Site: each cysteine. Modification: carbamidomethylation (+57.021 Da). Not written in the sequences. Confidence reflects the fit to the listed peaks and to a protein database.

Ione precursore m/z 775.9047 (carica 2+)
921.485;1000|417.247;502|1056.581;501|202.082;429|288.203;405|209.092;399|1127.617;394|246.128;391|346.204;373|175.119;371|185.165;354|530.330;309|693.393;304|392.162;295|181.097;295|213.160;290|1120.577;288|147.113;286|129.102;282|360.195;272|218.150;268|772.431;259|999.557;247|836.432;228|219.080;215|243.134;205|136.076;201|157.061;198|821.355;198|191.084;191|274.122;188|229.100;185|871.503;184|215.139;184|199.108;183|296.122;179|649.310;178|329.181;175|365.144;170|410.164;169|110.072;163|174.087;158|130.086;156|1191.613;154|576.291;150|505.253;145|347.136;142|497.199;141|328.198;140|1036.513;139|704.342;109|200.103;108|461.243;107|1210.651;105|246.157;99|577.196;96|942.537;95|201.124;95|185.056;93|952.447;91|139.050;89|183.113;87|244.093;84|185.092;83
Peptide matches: {"LVM(+15.99)AGGAVTM(+15.99)QLTAR": "90%"}
Modified residues: oxidation on M3 and oxidation on M10
Monoisotopic mass: 1549.7956 Da
Intensity explained: 26%
Bond coverage: 6 of 14
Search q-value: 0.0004
Neutral mass: 1549.795 Da
Order taken from the database: L1-V2, G5-V8, T9-T13
Explained peaks: 175.119 = y1, 185.165 = a2, 213.160 = b2, 246.157 = y2, 360.195 = b3, 772.431 = y7-CH4SO, 836.432 = y7, 871.503 = y8-CH4SO, 942.537 = y9-CH4SO, 999.557 = y10-CH4SO, 1056.581 = y11-CH4SO, 1120.577 = y11, 1127.617 = y12-CH4SO, 1191.613 = y12

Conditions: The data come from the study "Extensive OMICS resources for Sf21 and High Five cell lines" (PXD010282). The study's record names Spodoptera frugiperda and Trichoplusia ni. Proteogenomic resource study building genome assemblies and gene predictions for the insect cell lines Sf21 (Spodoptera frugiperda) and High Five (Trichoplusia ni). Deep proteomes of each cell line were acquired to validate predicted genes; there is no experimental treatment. The digestion used trypsin. Multiply charged fragments may be listed at their singly charged m/z, since the data were charge-deconvoluted.